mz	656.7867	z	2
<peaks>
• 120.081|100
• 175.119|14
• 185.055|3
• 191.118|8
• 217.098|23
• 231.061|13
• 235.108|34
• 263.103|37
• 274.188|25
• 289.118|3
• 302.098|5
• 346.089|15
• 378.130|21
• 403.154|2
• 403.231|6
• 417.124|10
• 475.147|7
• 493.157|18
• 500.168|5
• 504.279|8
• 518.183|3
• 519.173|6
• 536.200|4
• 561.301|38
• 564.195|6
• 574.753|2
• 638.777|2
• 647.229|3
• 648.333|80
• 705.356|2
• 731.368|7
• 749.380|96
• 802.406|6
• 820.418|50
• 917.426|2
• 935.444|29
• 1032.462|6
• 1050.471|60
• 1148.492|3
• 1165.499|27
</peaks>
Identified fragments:
175.119 y1 +R
274.188 y2 +V
403.231 y3 +E
504.279 y4 +T
561.301 y5 +G
648.333 y6 +S
749.380 y7 +T
820.418 y8 +A
935.444 y9 +D
1050.471 y10 +D
1165.499 y11 +D
263.103 b2 +FD
378.130 b3 +D
493.157 b4 +D
564.195 b5 +A
731.368 y7-18
802.406 y8-18
917.426 y9-18
1032.462 y10-18
475.147 b4-18
647.229 b6-18
235.108 a2
536.200 a5
231.061 int. DD
302.098 int. DDA
346.089 int. DDD
417.124 int. DDDA
120.081 imm(F)
Peptide candidates: {"FDDDATSGTEVR": "99%"}
Intensity explained: 92%; Protein's organism: Homo sapiens; Precursor neutral mass: 1311.559 Da; Residues whose order the peaks leave open: none

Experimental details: Derived from Homo sapiens. Fragment ions were generated by HCD.